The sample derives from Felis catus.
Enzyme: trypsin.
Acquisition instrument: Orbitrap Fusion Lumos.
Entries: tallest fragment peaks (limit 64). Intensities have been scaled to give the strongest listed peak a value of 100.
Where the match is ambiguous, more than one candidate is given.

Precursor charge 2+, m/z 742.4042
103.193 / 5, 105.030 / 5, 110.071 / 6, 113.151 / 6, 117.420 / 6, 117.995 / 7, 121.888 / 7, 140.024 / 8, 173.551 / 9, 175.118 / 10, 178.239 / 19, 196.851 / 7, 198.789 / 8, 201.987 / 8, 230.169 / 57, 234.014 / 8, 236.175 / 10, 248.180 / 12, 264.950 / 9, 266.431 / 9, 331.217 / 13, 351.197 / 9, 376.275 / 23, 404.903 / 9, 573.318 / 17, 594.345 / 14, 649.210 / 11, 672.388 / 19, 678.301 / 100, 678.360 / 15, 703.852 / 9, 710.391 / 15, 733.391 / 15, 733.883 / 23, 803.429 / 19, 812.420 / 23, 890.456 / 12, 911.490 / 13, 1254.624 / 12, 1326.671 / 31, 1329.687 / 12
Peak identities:
whole tag: 230.169
y5: 812.420
y1: 376.275
precursor-NH3++: 733.883
b4: 672.388
b5: 803.429
b3: 573.318
precursor-H2O++: 733.391
y3: 594.345
y6: 911.490
b1: 331.217
b6: 890.456
Best candidate: [+229.1629]-TNQVMSSMK[+229.1629] - 99%
Elemental formula: C56[13C]8H112N14[15N]2O19S2; Intensity explained: 39%; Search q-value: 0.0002; Source protein: RUN and FYVE domain containing 1 (RUFY1, A0ABI7ZLQ9); Residues: 483-491; Protein's organism: Felis catus; Precursor neutral mass: 1482.794 Da; Order not shown by the fragments: N2-Q3, S7-M8